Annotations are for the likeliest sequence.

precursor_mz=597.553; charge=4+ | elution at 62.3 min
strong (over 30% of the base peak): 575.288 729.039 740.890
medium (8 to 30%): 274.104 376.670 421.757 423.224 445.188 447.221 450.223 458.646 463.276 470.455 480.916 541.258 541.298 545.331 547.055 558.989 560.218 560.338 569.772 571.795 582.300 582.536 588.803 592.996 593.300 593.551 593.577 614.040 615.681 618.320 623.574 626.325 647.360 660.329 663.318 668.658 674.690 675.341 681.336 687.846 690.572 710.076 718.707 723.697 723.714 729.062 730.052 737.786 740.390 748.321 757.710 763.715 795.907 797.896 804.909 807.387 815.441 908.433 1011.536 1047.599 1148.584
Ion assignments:
m/z 423.224: y3
m/z 593.300: prec-NH3++++
m/z 593.551: prec-NH3++++ isotope
m/z 626.325: y11++
m/z 663.318: y6-H2O
m/z 674.690: y18+++
m/z 729.039: y19+++
m/z 740.390: y13++
m/z 795.907: y14-H2O++
m/z 804.909: y14++
m/z 908.433: b8
m/z 1011.536: y18++
Hits:
  TTYGKDLEEVLKSELSGNFEK: 0.90
Theoretical neutral mass: 2386.1904 Da
Cleavages seen: 6 of 20
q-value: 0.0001
Neutral mass: 2386.183 Da
Residues whose order the peaks leave open: G4-L7, E9-V10, L11-N18, F19-K21

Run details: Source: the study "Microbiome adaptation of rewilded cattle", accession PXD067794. The sample originates from Bos taurus. The peptides result from digestion with trypsin. Instrument | timsTOF Pro.